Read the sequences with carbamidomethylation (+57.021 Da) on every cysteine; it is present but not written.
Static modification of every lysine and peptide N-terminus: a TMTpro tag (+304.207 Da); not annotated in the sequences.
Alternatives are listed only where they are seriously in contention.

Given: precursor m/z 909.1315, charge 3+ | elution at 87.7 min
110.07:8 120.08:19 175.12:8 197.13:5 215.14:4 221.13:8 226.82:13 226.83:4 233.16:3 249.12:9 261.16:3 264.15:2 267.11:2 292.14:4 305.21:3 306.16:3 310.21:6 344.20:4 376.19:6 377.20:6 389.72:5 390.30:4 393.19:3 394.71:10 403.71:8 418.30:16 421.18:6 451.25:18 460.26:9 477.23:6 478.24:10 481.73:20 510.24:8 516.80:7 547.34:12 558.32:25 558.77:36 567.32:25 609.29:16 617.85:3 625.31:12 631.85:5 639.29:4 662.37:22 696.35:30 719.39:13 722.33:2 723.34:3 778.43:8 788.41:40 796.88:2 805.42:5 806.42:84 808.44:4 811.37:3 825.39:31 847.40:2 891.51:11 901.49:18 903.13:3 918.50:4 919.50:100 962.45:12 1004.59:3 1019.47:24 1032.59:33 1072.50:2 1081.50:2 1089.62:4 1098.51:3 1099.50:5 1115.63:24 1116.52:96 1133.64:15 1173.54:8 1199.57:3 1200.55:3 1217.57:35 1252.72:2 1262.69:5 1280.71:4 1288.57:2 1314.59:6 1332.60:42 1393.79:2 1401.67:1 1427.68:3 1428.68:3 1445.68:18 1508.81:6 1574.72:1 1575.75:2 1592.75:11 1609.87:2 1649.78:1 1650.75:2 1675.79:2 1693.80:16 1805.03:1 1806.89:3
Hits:
1. IEDGSLITFLDTPGHEAFTAMR | fair, 65%
2. LEDGSLITFLDTPGHEAFTAMR | speculative, 35%
Mass alone cannot separate the I and L versions.
What each peak is for the leading candidate:
* 110.07 = immonium H
* 120.08 = immonium F
* 175.12 = y1
* 197.13 = internal IT-H2O
* 215.14 = internal IT
* 221.13 = internal TF-CO
* 233.16 = internal FL-CO
* 249.12 = internal TF
* 261.16 = internal FL
* 267.11 = internal HE
* 292.14 = internal PGH
* 305.21 = intact tag
* 306.16 = y2
* 376.19 = internal FLD
* 377.20 = y3
* 390.30 = a1
* 393.19 = internal TPGH
* 418.30 = b1
* 421.18 = internal PGHE
* 477.23 = internal TFLD
* 478.24 = y4
* 481.73 = y8^2
* 510.24 = y9^2
* 547.34 = b2
* 558.77 = y10^2
* 609.29 = y11^2
* 625.31 = y5
* 639.29 = internal PGHEAF
* 662.37 = b3
* 696.35 = y6
* 719.39 = b4
* 723.34 = y13^2
* 778.43 = a5
* 788.41 = b5-H2O
* 796.88 = y14^2
* 806.42 = b5
* 825.39 = y7
* 847.40 = y15^2
* 891.51 = a6
* 901.49 = b6-H2O
* 903.13 = prec-H2O^3
* 919.50 = b6
* 962.45 = y8
* 1004.59 = a7
* 1019.47 = y9
* 1032.59 = b7
* 1098.51 = y10-H2O
* 1099.50 = y10-NH3
* 1115.63 = b8-H2O
* 1116.52 = y10
* 1133.64 = b8
* 1199.57 = y11-H2O
* 1200.55 = y11-NH3
* 1217.57 = y11
* 1252.72 = a9
* 1262.69 = b9-H2O
* 1280.71 = b9
* 1314.59 = y12-H2O
* 1332.60 = y12
* 1393.79 = b10
* 1427.68 = y13-H2O
* 1428.68 = y13-H2O isotope
* 1445.68 = y13
* 1508.81 = b11
* 1592.75 = y14
* 1609.87 = b12
* 1675.79 = y15-H2O
* 1693.80 = y15
* 1806.89 = y16

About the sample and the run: Origin (species): Bdellovibrio bacteriovorus HD100. Conditions of this sample: strain: HD100 and K-12 MG1655; material: cell pellet; genotype: wild type; medium: Ca/HEPES buffer. The proteins had been digested by trypsin. The data come from Orbitrap Fusion Lumos.